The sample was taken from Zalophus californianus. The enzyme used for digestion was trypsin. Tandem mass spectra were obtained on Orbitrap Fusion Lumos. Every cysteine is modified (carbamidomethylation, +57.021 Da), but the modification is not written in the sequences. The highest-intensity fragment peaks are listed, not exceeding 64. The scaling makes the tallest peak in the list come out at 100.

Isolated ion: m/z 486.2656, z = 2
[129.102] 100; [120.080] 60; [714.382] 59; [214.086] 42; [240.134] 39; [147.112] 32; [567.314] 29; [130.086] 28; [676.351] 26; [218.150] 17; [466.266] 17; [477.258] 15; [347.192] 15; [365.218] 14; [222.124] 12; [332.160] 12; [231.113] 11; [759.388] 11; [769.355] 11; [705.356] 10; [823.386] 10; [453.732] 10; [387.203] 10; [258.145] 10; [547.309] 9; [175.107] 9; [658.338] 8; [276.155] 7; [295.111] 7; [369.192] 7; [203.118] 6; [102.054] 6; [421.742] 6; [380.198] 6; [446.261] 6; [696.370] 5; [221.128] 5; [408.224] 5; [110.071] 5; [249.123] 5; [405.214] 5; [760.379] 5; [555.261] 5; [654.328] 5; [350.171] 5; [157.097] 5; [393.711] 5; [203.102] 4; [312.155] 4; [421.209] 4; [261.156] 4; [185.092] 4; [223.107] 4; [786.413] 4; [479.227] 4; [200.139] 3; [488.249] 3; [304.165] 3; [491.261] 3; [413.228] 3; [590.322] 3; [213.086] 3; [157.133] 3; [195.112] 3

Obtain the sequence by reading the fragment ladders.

The neutral mass calculated from the precursor m/z 486.2656 and charge 2+ is 970.517 Da.

y series, read from the C-terminus, starting from water plus a proton (19.018):
y1 147.112: +128.094 = K
y2 218.150: +71.038 = A
y3 365.218: +147.068 = F
y4 466.266: +101.048 = T
y5 567.314: +101.048 = T
y6 714.382: +147.068 = F
Gap from the last y ion to MH+: 257.14 = perhaps E + K, or R + T (order unknown)

From the N-terminus, the b series, with one proton (1.007) as its origin:
b2 258.145: +257.138 = perhaps E + K, or R + T (order unknown)
b3 405.214: +147.069 = F

What the steps support is {257.138}FTTFAK; they leave the rest open.

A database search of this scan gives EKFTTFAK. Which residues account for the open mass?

257.138: EK, 257.138 by calculation
The whole peptide comes to 970.512 Da, against 970.517 measured.

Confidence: very strong
Identified fragments:
147.112  y(1) +K
218.150  y(2) +A
365.218  y(3) +F
466.266  y(4) +T
567.314  y(5) +T
714.382  y(6) +F
421.742  y(7)++ +K
258.145  b(2) +EK
405.214  b(3) +F
129.102  y(1)-H2O
130.086  y(1)-NH3
200.139  y(2)-H2O
696.370  y(6)-H2O
413.228  y(7)-NH3++
240.134  b(2)-H2O
387.203  b(3)-H2O
488.249  b(4)-H2O
102.054  a(1)
477.258  precursor-H2O++
175.107  internal-TT-CO
185.092  internal-TT-H2O
203.102  internal-TT
221.128  internal-FT-CO
231.113  internal-FT-H2O
249.123  internal-FT
332.160  internal-FTT-H2O
350.171  internal-FTT
421.209  internal-TTFA
120.080  imm. F
Probably mixed in: FM[+15.9949]ETVAEK, 2+, precursor 485.73. Ions: y(2) 276.155, b(2) 295.111, y(3) 347.192, y(4) 446.261, y(5) 547.309, y(6) 676.351, y(7) 823.386